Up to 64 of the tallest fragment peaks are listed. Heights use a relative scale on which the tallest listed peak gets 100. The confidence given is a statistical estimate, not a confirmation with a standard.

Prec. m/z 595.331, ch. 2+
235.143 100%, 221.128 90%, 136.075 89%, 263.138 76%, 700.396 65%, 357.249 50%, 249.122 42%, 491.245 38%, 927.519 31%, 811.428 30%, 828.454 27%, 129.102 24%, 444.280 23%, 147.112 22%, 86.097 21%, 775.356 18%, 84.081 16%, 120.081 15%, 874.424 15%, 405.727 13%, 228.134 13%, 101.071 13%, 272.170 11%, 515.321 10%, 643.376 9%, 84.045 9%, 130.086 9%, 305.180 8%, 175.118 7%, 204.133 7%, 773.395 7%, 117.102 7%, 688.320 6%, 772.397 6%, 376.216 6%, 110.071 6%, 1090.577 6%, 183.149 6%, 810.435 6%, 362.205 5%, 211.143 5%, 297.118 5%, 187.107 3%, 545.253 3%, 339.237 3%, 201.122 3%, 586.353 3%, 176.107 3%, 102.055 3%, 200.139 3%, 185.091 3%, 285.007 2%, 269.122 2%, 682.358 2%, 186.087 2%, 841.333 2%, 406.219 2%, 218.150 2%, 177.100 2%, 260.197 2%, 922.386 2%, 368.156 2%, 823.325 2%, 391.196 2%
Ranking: {"VYVQGGAASPLK": 0.99}
Modified residues: none
Share of listed intensity explained: 67%
Protein's organism: Mytilus edulis
Precursor neutral mass: 1188.647 Da
Peak identities:
84.05 immonium Q-NH3
84.08 immonium K-NH3
86.10 immonium L/I
101.07 immonium Q
129.10 y1-H2O
130.09 y1-NH3
136.08 immonium Y
147.11 y1
183.15 int PL-CO
185.09 int SP
186.09 int QG
200.14 int VQ-CO
211.14 int PL
228.13 int VQ
235.14 a2
260.20 y2
263.14 b2
339.24 y3-H2O
357.25 y3
362.21 b3
391.20 int YVQ
405.73 y9-H2O^2+
406.22 y9-NH3^2+
444.28 y4
515.32 y5
586.35 y6
643.38 y7
700.40 y8
811.43 y9-NH3
828.45 y9
927.52 y10
1090.58 y11

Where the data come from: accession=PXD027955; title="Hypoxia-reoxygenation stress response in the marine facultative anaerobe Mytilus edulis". Organism: Mytilus edulis. The proteins underwent trypsin digestion. Instrument for these spectra: Q Exactive.